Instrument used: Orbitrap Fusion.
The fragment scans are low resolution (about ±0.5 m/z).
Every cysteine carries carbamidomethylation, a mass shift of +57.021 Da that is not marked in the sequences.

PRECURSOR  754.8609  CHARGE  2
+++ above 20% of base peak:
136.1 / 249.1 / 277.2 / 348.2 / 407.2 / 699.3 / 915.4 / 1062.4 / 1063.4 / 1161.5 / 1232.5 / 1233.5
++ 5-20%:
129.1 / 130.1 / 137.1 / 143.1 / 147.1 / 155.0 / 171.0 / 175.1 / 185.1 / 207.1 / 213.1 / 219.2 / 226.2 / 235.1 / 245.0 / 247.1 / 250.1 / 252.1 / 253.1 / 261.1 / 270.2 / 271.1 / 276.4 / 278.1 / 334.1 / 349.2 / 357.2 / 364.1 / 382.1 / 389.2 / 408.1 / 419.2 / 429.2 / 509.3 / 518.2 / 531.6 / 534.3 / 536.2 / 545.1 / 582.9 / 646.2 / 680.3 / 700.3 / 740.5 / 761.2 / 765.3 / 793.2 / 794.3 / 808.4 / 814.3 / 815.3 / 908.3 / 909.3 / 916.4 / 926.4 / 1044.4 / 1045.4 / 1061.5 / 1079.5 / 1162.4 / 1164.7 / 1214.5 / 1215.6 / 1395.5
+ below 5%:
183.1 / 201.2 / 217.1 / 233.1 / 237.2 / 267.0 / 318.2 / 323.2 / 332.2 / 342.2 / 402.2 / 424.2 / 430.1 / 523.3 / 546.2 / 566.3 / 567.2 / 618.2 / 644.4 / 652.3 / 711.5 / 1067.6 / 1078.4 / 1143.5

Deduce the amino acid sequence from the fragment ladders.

The precursor sits at m/z 754.8609 with charge 2+, so the neutral mass is 1507.707 Da.

y-ion series, C-terminus onward, starting at 19.018 (water plus a proton):
y(n) 155.0: +136.0 = residues left unassigned
y(n) 270.2: +115.2 = D
y(n) 407.2: +137.0 = H
y(n) 536.2: +129.0 = E
y(n) 699.3: +163.1 = Y
y(n) 814.3: +115.0 = D
y(n) 915.4: +101.1 = T
y(n) 1062.4: +147.0 = F
y(n) 1161.5: +99.1 = V
y(n) 1232.5: +71.0 = A
y(n) 1395.5: +163.0 = Y
From the final y ion to the whole peptide (MH+): 113.2 = L/I

The b ladder begins at 1.007 (a proton) and is read from the N-terminus:
b2 277.2: +276.2 = tentatively E + F, or E + M(+15.99), or L/I + Y, order unknown
b3 348.2: +71.0 = A

What the steps support is LYAVFTDYEHD[136.0 Da]; they leave the rest open. Read L as L or I.

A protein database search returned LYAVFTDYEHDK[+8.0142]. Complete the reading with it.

- K[+8.0142]: calculated 136.109, observed 136.0
Peptide mass: 1507.707 Da (calculated).

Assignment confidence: 99%
Fragment annotation: y1 155.0 | y2 270.2 | y3 407.2 | y4 536.2 | y5 699.3 | y6 814.3 | y7 915.4 | y8 1062.4 | y9 1161.5 | y10 1232.5 | y11 1395.5 | b2 277.2 | b3 348.2 | y2-H2O 252.1 | y2-NH3 253.1 | y3-H2O 389.2 | y4-H2O 518.2 | y8-H2O 1044.4 | y9-H2O 1143.5 | y10-H2O 1214.5 | y10-NH3 1215.6 | b4-H2O 429.2 | a2 249.1 | a4 419.2 | a5 566.3 | imm(Y) 136.1 | y3 isotope 408.1 | y5 isotope 700.3 | y6 isotope 815.3 | y7 isotope 916.4 | y8 isotope 1063.4 | y9 isotope 1162.4 | y10 isotope 1233.5